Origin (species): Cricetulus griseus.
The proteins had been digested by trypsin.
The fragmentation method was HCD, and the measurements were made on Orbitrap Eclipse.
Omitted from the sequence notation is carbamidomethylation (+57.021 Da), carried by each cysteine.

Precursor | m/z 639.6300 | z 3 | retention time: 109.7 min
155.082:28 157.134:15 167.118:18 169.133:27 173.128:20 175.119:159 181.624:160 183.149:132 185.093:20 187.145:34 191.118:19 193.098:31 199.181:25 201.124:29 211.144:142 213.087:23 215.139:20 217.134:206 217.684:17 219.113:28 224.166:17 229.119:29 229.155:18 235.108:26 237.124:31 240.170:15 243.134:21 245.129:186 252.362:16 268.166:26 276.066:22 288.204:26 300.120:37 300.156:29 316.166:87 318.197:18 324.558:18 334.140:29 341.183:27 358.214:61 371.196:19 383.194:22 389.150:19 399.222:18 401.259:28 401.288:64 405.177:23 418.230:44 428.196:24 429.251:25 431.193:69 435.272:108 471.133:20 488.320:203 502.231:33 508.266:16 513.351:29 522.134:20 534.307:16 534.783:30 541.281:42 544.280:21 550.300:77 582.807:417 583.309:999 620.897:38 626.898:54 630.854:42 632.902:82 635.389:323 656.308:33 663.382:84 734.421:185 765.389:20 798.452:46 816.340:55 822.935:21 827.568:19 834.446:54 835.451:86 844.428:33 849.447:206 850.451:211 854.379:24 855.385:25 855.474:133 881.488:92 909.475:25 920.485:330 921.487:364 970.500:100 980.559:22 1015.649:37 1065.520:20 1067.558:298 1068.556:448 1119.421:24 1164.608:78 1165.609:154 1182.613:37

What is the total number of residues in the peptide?
16 residues long.

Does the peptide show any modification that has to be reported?
No, nothing to report.

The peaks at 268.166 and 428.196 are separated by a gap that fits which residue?
Gap of 160.030 observed, consistent with residue mass 160.031 for cysteine (C) with carbamidomethylation.

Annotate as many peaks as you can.
175.119 is y(1) +R, 288.204 is y(2) +L, 401.288 is y(3) +L, 488.320 is y(4) +S, 635.389 is y(5) +F, 318.197 is y(5)++, 798.452 is y(6) +Y, 855.474 is y(7) +G, 970.500 is y(8) +D, 155.082 is b(2) +GP, 268.166 is b(3) +L, 428.196 is b(4) +C, 541.281 is b(5) +I, 656.308 is b(6) +D, 816.340 is b(7) +C, 1119.421 is b(10) +MDG, 240.170 is a(3)

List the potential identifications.
GPLCIDCMDGYFSLLR (99%)
Likely co-fragmented peptide: IPFADALDLFR (2+, m/z 639.35): 211.144 is b(2), 358.214 is b(3), 429.251 is b(4), 435.272 is y(3), 544.280 is b(5), 550.300 is y(4), 663.382 is y(5), 734.421 is y(6), 849.447 is y(7), 920.485 is y(8), 1067.558 is y(9), 1164.608 is y(10)